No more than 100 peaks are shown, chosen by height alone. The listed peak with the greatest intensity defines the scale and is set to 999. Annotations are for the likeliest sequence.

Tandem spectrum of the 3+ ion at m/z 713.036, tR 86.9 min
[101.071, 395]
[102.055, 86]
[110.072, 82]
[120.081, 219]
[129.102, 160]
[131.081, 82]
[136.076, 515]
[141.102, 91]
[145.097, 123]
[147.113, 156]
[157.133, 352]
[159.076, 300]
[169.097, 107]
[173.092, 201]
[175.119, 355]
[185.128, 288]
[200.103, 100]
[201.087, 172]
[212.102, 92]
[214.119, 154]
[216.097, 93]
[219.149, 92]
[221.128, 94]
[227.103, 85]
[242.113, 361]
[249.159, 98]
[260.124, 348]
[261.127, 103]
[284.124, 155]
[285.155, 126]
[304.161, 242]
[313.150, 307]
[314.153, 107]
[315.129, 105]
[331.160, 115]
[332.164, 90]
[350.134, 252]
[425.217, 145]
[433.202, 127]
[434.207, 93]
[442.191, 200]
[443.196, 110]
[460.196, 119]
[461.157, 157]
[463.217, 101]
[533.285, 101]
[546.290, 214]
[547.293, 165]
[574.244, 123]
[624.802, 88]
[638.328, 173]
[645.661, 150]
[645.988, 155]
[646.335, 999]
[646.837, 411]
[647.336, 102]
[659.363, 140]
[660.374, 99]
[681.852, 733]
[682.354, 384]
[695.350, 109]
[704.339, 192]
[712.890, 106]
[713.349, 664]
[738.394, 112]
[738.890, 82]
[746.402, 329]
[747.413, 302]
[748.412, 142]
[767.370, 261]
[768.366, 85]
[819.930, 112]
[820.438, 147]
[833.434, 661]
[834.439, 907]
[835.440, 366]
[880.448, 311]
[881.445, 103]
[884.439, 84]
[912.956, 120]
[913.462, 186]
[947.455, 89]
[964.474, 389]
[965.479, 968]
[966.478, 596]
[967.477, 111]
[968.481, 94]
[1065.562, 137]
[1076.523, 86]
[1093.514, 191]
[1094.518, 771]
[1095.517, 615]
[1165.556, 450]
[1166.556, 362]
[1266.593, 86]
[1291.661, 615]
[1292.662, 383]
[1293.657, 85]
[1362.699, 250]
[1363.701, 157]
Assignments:
175.119  y1
425.217  y3
638.328  y5
767.370  y6
880.448  y7
1065.562  y8
533.285  y8++
1291.661  y10
646.335  y10++
1362.699  y11
681.852  y11++
738.394  y12++
819.930  y13++
884.439  y14++
912.956  y15++
185.128  b2
157.133  a2
315.129  internal QGE
350.134  internal GEY
463.217  internal GEYI
101.071  Q immonium
102.055  E immonium
136.076  Y immonium
646.837  y10++ 13C
647.336  y10++ 13C2
682.354  y11++ 13C
738.890  y12++ 13C
820.438  y13++ 13C
881.445  y7 13C
913.462  y15++ 13C
1292.662  y10 13C
1293.657  y10 13C2
1363.701  y11 13C
Top candidate: LAQGEYIAPEK[Carbamidomethyl]IENVYSR (confidence 0.90)
PTMs: carbamidomethylation on K11
Molecular formula: C95H149N25O31
Share of listed intensity explained: 36%
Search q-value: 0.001
Protein: Long-chain-fatty-acid--CoA ligase 5 (Acsl5, Q8JZR0)
Precursor neutral mass: 2136.086 Da

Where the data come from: The sample derives from Mus musculus. Sample conditions: genotype: wild type; material: intestine; extract: integral membrane fraction (carbonate-extracted); time: adult. Digested with trypsin.